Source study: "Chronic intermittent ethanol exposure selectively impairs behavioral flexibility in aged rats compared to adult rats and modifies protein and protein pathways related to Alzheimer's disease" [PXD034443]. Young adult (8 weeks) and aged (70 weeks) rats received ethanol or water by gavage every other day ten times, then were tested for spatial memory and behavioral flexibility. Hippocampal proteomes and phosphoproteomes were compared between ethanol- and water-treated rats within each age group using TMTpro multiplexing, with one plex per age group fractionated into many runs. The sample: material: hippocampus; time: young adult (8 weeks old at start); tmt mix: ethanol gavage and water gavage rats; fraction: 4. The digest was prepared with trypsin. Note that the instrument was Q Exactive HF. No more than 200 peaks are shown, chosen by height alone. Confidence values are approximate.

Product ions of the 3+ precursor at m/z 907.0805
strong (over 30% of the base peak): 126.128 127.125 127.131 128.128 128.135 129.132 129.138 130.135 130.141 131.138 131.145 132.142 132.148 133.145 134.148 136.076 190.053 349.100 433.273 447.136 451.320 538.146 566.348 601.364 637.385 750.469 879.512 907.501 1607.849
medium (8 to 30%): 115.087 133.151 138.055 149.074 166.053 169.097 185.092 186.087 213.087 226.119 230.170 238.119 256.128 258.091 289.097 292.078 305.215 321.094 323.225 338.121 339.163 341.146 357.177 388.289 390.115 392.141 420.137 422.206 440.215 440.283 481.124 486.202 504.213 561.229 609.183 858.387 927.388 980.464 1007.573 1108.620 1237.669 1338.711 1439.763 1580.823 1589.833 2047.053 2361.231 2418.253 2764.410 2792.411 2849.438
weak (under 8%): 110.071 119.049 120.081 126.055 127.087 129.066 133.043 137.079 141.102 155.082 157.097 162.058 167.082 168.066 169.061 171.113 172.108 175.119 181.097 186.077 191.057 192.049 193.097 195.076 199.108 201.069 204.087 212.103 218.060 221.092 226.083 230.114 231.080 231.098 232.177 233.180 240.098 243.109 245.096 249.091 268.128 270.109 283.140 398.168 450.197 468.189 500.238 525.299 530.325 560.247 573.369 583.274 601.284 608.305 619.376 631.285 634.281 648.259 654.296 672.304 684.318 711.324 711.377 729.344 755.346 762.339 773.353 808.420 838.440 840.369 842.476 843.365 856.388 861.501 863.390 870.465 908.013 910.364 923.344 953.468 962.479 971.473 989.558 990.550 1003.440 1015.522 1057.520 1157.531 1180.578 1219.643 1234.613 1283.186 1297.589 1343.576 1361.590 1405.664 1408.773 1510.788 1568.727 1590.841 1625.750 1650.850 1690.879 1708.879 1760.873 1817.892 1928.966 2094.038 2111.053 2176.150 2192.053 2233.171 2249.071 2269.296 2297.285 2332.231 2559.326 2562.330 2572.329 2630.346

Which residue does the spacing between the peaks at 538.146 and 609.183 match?
A difference of 71.037 is observed; it matches alanine (A), residue mass 71.037.

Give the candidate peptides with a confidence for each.
[+42.0106]-M[+15.9949]MC[+57.0215]GAPSATM[+15.9949]PATTETQEIADK[+304.2071] [probable]

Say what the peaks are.
451.320 is y1, 566.348 is y2, 637.385 is y3, 750.469 is y4, 879.512 is y5, 1007.573 is y6, 1108.620 is y7, 1237.669 is y8, 1338.711 is y9, 1439.763 is y10, 1510.788 is y11, 1607.849 is y12, 2111.053 is y17, 190.053 is b1, 321.094 is b2, 481.124 is b3, 538.146 is b4, 609.183 is b5, 619.376 is y3-H2O, 861.501 is y5-H2O, 989.558 is y6-H2O, 990.550 is y6-NH3, 1219.643 is y8-H2O, 711.377 is y10-H2O 2+, 1589.833 is y12-H2O, 1690.879 is y13-CH4SO, 2047.053 is y17-CH4SO, 2094.038 is y17-NH3, 162.058 is a1, 129.066 is int. GA, 141.102 is int. AP-CO, 157.097 is int. PS-CO, 167.082 is int. PS-H2O, 169.097 is int. AP, 185.092 is int. PS, 212.103 is int. TQ-H2O, 213.087 is int. TE-H2O, 218.060 is int. C[+57.0215]G, 226.119 is int. GAP, 230.114 is int. TQ, 231.080 is int. TM[+15.9949]-H2O, 231.098 is int. TE, 238.119 is int. APS-H2O, 245.096 is int. M[+15.9949]P, 249.091 is int. TM[+15.9949], 256.128 is int. APS, 289.097 is int. C[+57.0215]GA, 292.078 is int. MC[+57.0215], 349.100 is int. MC[+57.0215]G, 357.177 is int. PSAT, 420.137 is int. MC[+57.0215]GA, 500.238 is int. PATTE, 504.213 is int. PSATM[+15.9949], 601.284 is int. PATTET, 133.043 is Imm-C(cam), 305.215 is cleaved tag, 126.128 is reporter, 127.125 is reporter, 127.131 is reporter, 128.128 is reporter, 128.135 is reporter, 129.132 is reporter, 129.138 is reporter, 130.135 is reporter, 130.141 is reporter, 131.138 is reporter, 131.145 is reporter, 132.142 is reporter, 132.148 is reporter, 133.145 is reporter, 133.151 is reporter, 134.148 is reporter, 191.057 is b1 iso1, 1590.841 is y12-H2O iso1

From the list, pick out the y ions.
y1, y2, y3, y4, y5, y6, y7, y8, y9, y10, y11, y12 and y17.

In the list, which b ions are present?
b1, b2, b3, b4 and b5.